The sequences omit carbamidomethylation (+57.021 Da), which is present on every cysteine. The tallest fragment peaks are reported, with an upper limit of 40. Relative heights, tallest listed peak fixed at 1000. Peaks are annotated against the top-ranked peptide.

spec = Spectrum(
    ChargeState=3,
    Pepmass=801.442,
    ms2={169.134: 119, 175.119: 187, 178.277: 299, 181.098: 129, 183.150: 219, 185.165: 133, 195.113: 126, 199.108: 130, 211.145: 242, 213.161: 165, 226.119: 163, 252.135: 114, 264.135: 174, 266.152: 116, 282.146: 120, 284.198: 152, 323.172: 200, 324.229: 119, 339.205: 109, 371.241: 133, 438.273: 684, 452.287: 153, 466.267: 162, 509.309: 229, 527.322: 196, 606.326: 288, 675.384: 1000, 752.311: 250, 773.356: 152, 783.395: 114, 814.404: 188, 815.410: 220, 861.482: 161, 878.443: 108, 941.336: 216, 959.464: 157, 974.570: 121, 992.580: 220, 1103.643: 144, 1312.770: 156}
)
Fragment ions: none made
Sequences that fit: no reliable match
Measured neutral mass: 2401.304 Da

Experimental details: The study's record names Saccharomyces cerevisiae and Homo sapiens. Experimental condition: extract: phosphopeptides (Fe(III)-IMAC enrichment). Spectrometer: Orbitrap Fusion Lumos.